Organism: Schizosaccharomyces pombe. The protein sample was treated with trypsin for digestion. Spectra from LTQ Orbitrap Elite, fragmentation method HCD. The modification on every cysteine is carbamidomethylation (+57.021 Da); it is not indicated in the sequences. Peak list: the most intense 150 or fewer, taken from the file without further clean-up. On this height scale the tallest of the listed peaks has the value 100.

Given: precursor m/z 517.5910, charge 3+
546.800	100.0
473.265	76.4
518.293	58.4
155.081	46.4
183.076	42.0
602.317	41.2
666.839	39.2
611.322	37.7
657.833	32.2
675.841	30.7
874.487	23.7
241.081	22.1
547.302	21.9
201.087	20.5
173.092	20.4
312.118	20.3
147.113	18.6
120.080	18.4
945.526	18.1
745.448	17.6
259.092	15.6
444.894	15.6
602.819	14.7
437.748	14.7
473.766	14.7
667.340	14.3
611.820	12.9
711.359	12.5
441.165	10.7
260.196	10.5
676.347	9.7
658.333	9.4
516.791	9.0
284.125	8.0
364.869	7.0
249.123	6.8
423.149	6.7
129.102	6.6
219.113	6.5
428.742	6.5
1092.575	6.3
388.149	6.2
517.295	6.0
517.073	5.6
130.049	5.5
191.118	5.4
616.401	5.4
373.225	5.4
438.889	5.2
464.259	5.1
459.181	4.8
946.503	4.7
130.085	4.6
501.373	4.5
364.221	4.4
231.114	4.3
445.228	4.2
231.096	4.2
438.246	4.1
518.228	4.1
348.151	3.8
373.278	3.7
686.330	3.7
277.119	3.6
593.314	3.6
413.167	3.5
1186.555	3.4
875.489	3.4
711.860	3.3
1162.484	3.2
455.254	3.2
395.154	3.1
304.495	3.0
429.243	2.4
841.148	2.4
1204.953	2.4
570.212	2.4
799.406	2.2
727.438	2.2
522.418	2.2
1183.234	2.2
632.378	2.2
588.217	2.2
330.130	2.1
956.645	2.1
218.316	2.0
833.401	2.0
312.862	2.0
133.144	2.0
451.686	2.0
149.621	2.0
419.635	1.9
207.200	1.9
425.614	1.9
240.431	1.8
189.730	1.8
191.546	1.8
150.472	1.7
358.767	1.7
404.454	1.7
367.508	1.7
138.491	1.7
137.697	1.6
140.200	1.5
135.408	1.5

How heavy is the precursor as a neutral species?
The expression (m/z − 1.00728) × 3 evaluates to 1549.751 Da.

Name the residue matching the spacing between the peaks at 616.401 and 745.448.
Gap: 129.047 | Match: glutamate (E) | Residue mass: 129.043

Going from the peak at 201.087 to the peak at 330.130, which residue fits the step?
The match is glutamate (E): gap 129.043, residue mass 129.043.

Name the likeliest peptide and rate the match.
EAEEFAEEDKILK (99%)

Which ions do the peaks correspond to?
147.113 = y(1), 260.196 = y(2), 373.278 = y(3), 501.373 = y(4), 616.401 = y(5), 745.448 = y(6), 373.225 = y(6)++, 874.487 = y(7), 437.748 = y(7)++, 945.526 = y(8), 473.265 = y(8)++, 546.800 = y(9)++, 611.322 = y(10)++, 675.841 = y(11)++, 711.359 = y(12)++, 201.087 = b(2), 330.130 = b(3), 129.102 = y(1)-H2O, 130.085 = y(1)-NH3, 727.438 = y(6)-H2O, 364.221 = y(6)-H2O++, 428.742 = y(7)-H2O++, 464.259 = y(8)-H2O++, 602.317 = y(10)-H2O++, 666.839 = y(11)-H2O++, 183.076 = b(2)-H2O, 312.118 = b(3)-H2O, 441.165 = b(4)-H2O, 173.092 = a(2), 191.118 = internal FA-CO, 219.113 = internal FA, 231.096 = internal EE-CO, 241.081 = internal EE-H2O, 249.123 = internal EF-CO, 259.092 = internal EE, 277.119 = internal EF, 120.080 = imm. F, 429.243 = y(7)-H2O++ 13C, 438.246 = y(7)++ 13C, 473.766 = y(8)++ 13C, 547.302 = y(9)++ 13C, 602.819 = y(10)-H2O++ 13C, 611.820 = y(10)++ 13C, 667.340 = y(11)-H2O++ 13C, 676.347 = y(11)++ 13C, 711.860 = y(12)++ 13C, 875.489 = y(7) 13C

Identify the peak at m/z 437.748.
m/z 437.748 is y(7)++: the last 7 residues (EEDKILK), charge 2+.